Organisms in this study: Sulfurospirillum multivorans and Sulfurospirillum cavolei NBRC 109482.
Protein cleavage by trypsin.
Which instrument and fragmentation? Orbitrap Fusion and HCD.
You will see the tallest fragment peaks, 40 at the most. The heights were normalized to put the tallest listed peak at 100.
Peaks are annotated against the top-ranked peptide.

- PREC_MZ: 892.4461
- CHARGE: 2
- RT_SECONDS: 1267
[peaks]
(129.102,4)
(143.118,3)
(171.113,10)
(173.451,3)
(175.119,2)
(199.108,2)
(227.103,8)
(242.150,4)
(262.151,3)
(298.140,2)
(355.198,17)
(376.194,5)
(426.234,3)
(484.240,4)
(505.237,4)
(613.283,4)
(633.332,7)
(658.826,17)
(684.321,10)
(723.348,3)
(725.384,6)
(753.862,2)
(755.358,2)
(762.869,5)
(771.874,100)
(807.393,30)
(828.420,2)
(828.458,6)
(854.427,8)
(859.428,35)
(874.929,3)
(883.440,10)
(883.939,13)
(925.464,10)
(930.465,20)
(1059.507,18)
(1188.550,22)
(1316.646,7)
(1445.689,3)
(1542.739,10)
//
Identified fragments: 175.12: y1 | 262.15: y2 | 376.19: y3 | 505.24: y4 | 633.33: y5 | 859.43: y7 | 930.47: y8 | 1059.51: y9 | 1188.55: y10 | 1316.65: y11 | 658.83: y11 2+ | 1445.69: y12 | 723.35: y12 2+ | 1542.74: y13 | 771.87: y13 2+ | 807.39: y14 2+ | 171.11: b2 | 242.15: b3 | 725.38: b7 | 854.43: b8 | 925.46: b9 | 762.87: y13-H2O 2+ | 143.12: a2 | 883.44: precursor-H2O 2+ | 883.94: precursor-NH3 2+ | 199.11: internal PE-CO | 227.10: internal PE | 298.14: internal APE | 355.20: internal PEK | 426.23: internal APEK | 484.24: internal PEKE | 613.28: internal PEKEE | 684.32: internal PEKEEA
Hits: {"GLAPEKEEAPEKENSR": "99%"}
Modifications: none
Calculated monoisotopic mass: 1782.8748 Da
Intensity explained: 95%
Bonds covered: 13 of 15
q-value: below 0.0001
Measured neutral mass: 1782.878 Da